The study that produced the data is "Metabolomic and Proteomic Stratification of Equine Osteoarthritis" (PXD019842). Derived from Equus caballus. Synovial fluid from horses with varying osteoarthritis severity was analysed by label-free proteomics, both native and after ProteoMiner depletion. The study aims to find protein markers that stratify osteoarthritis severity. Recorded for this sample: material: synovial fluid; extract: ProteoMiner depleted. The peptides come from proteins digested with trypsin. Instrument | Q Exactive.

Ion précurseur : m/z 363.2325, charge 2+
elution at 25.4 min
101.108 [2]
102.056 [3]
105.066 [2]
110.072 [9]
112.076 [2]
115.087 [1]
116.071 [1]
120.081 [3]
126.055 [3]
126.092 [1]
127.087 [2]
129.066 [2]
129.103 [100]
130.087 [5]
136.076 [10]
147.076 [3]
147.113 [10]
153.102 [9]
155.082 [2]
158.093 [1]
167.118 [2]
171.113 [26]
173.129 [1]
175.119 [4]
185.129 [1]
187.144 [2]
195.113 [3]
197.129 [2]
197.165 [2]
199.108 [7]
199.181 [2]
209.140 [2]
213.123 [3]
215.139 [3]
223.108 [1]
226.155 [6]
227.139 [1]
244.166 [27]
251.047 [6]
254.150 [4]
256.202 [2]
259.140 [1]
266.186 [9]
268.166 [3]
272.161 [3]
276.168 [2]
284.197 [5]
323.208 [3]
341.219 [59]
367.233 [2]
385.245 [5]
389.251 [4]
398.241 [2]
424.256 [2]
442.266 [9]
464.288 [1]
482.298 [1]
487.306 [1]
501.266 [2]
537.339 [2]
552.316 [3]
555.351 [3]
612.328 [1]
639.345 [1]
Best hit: AVTIPPK (prob. 99%)
Modifications: none
Molecular formula: C34H60N8O9
Precursor error: +2.9 ppm
Backbone bonds with an ion: 5 of 6
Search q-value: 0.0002
Protein: Gasdermin B (GSDMB, A0A5F5PKU9)
Location: 198-204
Neutral mass: 724.450 Da
Order not fixed by the main ion series: A1-V2
Assigned peaks:
- 101.108: immonium K
- 129.103: y1-H2O
- 130.087: y1-NH3
- 147.113: y1
- 153.102: b2-H2O
- 171.113: b2
- 226.155: y2-H2O
- 227.139: y2-NH3
- 244.166: y2
- 254.150: b3-H2O
- 272.161: b3
- 323.208: y3-H2O
- 341.219: y3
- 367.233: b4-H2O
- 385.245: b4
- 464.288: b5-H2O
- 482.298: b5
- 537.339: y5-H2O
- 555.351: y5